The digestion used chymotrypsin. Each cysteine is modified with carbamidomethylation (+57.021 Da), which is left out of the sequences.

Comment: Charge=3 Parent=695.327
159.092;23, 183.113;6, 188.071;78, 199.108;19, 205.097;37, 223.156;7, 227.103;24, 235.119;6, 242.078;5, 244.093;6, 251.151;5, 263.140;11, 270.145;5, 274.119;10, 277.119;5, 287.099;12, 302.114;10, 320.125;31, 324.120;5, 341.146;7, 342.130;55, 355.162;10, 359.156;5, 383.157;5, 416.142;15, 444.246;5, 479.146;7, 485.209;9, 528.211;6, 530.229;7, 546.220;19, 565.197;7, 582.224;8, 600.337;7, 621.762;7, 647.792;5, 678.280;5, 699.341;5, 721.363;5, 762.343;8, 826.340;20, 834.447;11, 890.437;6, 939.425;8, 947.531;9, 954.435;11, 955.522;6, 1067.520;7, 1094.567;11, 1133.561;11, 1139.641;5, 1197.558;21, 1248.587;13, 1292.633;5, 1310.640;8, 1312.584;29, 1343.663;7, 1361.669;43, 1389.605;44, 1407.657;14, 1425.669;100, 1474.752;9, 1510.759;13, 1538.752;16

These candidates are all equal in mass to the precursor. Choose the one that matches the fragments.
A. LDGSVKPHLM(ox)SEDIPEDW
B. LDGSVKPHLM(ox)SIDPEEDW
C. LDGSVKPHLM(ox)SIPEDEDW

Candidate A. The counts of b and y ions that match are 10 for A, 6 for B and 6 for C.

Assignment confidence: 0.99
Peak identities: imm. W at 159.09 | y1 at 205.10 | y2-H2O at 302.11 | y2 at 320.13 | int(PED-H2O) at 324.12 | int(PED) at 342.13 | b4-H2O at 355.16 | int(DGSV) at 359.16 | int(M(ox)SED) at 479.15 | y4-H2O at 528.21 | y4 at 546.22 | b6 at 600.34 | b8 at 834.45 | b9 at 947.53 | b10 at 1094.57 | b12-H2O at 1292.63 | b12 at 1310.64 | b13-CH4SO at 1361.67 | b13-H2O at 1407.66 | b13 at 1425.67 | b14-CH4SO at 1474.75 | a14 at 1510.76 | b14 at 1538.75